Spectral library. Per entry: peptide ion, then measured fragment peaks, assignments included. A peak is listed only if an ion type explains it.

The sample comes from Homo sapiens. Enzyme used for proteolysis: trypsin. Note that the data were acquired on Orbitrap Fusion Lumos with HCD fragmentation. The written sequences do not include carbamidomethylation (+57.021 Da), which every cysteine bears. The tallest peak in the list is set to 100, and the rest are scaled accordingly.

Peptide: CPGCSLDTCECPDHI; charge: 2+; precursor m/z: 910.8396
110.071 26 Imm-H
127.087 19 int. PG-CO
133.043 30 a1+
155.082 23 int. PG
230.096 15 a2+
258.090 18 b2+
269.161 67 y2+
315.112 87 b3+
350.146 32 int. PDH
384.187 18 y3+
447.148 26 a4+
463.230 31 y4-H2O+
475.143 20 b4+
481.241 100 y4+
623.259 14 y5-H2O+
630.254 15 y10++
641.272 36 y5+
752.302 14 y6-H2O+
790.286 16 b7+
830.824 15 y14++
901.829 12 p-H2O++
930.346 23 y7+
1031.391 47 y8+
1128.408 19 y9-H2O+
1146.419 61 y9+
1259.502 24 y10+
1346.533 42 y11+
1563.588 22 y13+
Conf.: 0.99

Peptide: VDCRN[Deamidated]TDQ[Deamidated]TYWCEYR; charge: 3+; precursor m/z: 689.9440
136.076 49 Imm-Y
159.092 33 Imm-W
175.119 16 y1+
187.108 5 a2+
215.103 6 b2+
338.183 29 y2+
398.658 8 y5-NH3++
407.171 5 y5++
432.165 9 int. DCR
467.225 16 y3+
547.190 5 int. DCRN[Deamidated]
610.229 5 y4-NH3+
627.256 82 y4+
646.262 15 b5+
747.310 5 b6+
813.336 100 y5+
862.337 20 b7+
927.357 5 y13++
927.865 7 y13++ 13C
976.401 36 y6+
991.380 16 b8+
1064.431 5 a9+
1074.417 14 b9-H2O+
1077.447 13 y7+
1092.428 17 b9+
1227.494 7 a10+
1255.491 12 b10+
Conf.: 0.99